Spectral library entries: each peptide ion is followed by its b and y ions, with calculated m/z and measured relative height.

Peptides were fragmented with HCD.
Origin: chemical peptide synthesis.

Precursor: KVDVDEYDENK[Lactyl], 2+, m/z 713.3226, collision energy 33
228.17	24	b2
343.20	25	b3
442.27	11	b4
462.22	31	y3
557.29	23	b5
577.25	44	y4
686.34	14	b6
740.31	33	y5
849.40	14	b7
869.35	25	y6
964.43	29	b8
984.38	52	y7
1083.45	49	y8
1198.47	100	y9
1297.54	50	y10

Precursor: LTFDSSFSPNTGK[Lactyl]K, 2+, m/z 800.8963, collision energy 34
147.11	24	y1
215.14	35	b2
347.23	21	y2
404.25	30	y3
477.23	7	b4
505.30	63	y4
619.34	8	y5
716.39	100	y6
803.43	74	y7
950.49	53	y8
1037.53	44	y9
1124.56	36	y10
1239.59	48	y11
1386.65	24	y12

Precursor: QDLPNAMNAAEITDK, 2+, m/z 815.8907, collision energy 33
147.11	11	y1
244.09	85	b2
262.14	13	y2
357.18	51	b3
363.19	34	y3
476.27	17	y4
568.27	1	b5
605.31	12	y5
637.81	29	y12^2
676.35	19	y6
694.35	7	y13^2
747.39	16	y7
770.35	2	b7
861.43	34	y8
992.47	31	y9
1063.51	27	y10
1177.55	24	y11
1274.60	100	y12
1387.69	6	y13

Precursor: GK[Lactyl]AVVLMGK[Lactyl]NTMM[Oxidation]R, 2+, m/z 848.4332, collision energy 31
175.12	19	y1
258.14	59	b2
322.15	4	y2
329.18	100	b3
428.25	35	b4
453.19	2	y3
527.32	12	b5
528.74	1	y8^2
585.28	3	y9^2
640.40	9	b6
668.29	7	y5
719.86	1	y12^2
771.44	6	b7
868.40	5	y6
925.42	30	y7
1028.58	1	b9
1056.46	22	y8
1169.55	24	y9
1268.62	18	y10
1367.68	6	y11
1374.71	7	b12
1438.72	5	y12

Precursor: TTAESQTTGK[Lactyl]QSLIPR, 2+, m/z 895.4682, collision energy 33
175.12	22	y1
203.10	10	b2
272.17	100	y2
274.14	7	b3
385.26	25	y3
403.18	7	b4
490.21	3	b5
498.34	7	y4
585.37	19	y5
618.27	2	b6
713.43	22	y6
719.32	3	b7
913.55	13	y7
970.57	49	y8
1071.62	51	y9
1172.66	62	y10
1205.56	23	b11
1300.72	21	y11
1387.75	48	y12
1516.80	10	y13
1587.83	8	y14

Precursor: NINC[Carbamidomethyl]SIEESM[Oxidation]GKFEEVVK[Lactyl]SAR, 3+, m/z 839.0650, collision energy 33
175.12	97	y1
228.13	40	b2
333.19	32	y3
342.18	20	b3
533.30	62	y4
632.37	100	y5
731.44	45	y6

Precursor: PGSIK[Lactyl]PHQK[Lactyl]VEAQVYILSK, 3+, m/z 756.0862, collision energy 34
147.11	47	y1
155.08	63	b2
234.14	100	y2
242.11	56	b3
347.23	66	y3
355.20	26	b4
459.25	8	b8^2
460.31	32	y4
555.31	50	b5
559.30	41	b9^2
608.84	24	b10^2
623.38	39	y5
673.36	33	b11^2
708.88	51	b12^2
722.44	12	y6
772.91	86	b13^2
789.43	26	b7
807.95	20	y13^2
822.44	56	b14^2
850.50	12	y7
856.47	45	y14^2
903.97	9	b15^2
917.48	13	b8
921.54	28	y8
956.53	16	y15^2
1050.58	36	y9
1056.59	26	y17^2
1085.10	51	y18^2
1117.60	13	b9
1149.65	28	y10
1216.67	18	b10
1349.77	15	y11
1416.75	8	b12
1477.83	10	y12
1711.94	13	y14

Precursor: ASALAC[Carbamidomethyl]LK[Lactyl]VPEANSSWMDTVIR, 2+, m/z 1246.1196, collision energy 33
159.08	3	b2
175.12	18	y1
343.20	5	b4
414.23	4	b5
488.32	14	y4
1208.57	5	y10
1279.61	6	y11
1505.71	100	y13
1604.77	21	y14
1917.97	5	y16

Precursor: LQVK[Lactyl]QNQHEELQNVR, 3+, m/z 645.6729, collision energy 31
175.12	23	y1
242.15	100	b2
274.19	4	y2
341.22	10	b3
388.23	12	y3
456.25	1	b7^2
512.76	8	y8^2
516.29	18	y4
541.33	5	b4
576.79	1	y9^2
629.37	20	y5
633.81	16	y10^2
653.82	1	b10^2
697.84	14	y11^2
758.42	26	y6
797.90	61	y12^2
831.42	2	b13^2
847.43	96	y13^2
887.46	24	y7
911.46	4	y14^2
1024.52	23	y8
1048.55	1	b8
1152.58	7	y9
1177.60	1	b9
1266.62	10	y10
1306.64	1	b10
1394.68	7	y11

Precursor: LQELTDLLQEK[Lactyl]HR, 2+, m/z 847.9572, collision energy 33
175.12	38	y1
242.15	87	b2
312.18	22	y2
371.19	75	b3
441.74	2	y6^2
484.28	9	b4
498.29	4	y7^2
512.29	27	y3
555.80	2	y8^2
585.32	2	b5
606.32	5	y9^2
641.34	36	y4
662.86	6	y10^2
700.35	9	b6
727.39	9	y11^2
769.40	66	y5
791.42	5	y12^2
813.44	5	b7
882.48	65	y6
995.56	50	y7
1110.59	62	y8
1211.64	100	y9
1324.72	48	y10
1453.76	65	y11

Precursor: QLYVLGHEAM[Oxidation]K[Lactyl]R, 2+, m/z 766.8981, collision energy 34
175.12	26	y1
242.15	65	b2
375.24	7	y2
405.21	76	b3
430.21	14	y6^2
458.72	17	y7^2
504.28	21	b4
515.26	17	y8^2
522.27	4	y3
564.80	10	y9^2
593.31	20	y4
646.33	26	y10^2
702.87	6	y11^2
722.35	26	y5
859.41	31	y6
916.43	100	y7
940.49	6	b8
1029.51	67	y8
1128.58	35	y9
1291.65	27	y10